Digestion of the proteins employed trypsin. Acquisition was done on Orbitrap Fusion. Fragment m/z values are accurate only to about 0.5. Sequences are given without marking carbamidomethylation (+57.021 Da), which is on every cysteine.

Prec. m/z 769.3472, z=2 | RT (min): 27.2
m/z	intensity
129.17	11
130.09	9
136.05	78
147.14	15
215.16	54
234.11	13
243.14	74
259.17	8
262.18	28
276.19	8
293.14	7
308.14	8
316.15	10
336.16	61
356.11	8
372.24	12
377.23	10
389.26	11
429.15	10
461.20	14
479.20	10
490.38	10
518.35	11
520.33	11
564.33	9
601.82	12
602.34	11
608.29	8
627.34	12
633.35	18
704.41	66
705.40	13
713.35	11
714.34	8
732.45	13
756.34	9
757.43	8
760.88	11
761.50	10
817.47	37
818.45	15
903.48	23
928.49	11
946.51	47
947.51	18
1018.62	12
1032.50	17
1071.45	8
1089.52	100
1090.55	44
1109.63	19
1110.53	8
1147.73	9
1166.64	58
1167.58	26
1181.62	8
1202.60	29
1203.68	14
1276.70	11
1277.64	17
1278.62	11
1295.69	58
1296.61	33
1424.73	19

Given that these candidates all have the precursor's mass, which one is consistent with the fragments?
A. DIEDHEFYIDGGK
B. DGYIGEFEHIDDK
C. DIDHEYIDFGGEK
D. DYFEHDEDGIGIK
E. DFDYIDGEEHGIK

B, that is, DGYIGEFEHIDDK.

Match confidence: 0.99
Assignments: y1-H2O (129.17), immonium Y (136.05), y1 (147.14), y2 (262.18), a3 (308.14), b3 (336.16), y3 (377.23), y4 (490.38), y10²⁺ (601.82), y5 (627.34), y6 (756.34), y7 (903.48), y8 (1032.50), y9-H2O (1071.45), y9 (1089.52), y9 iso1 (1090.55), y10 (1202.60), y10 iso1 (1203.68), b11 (1276.70)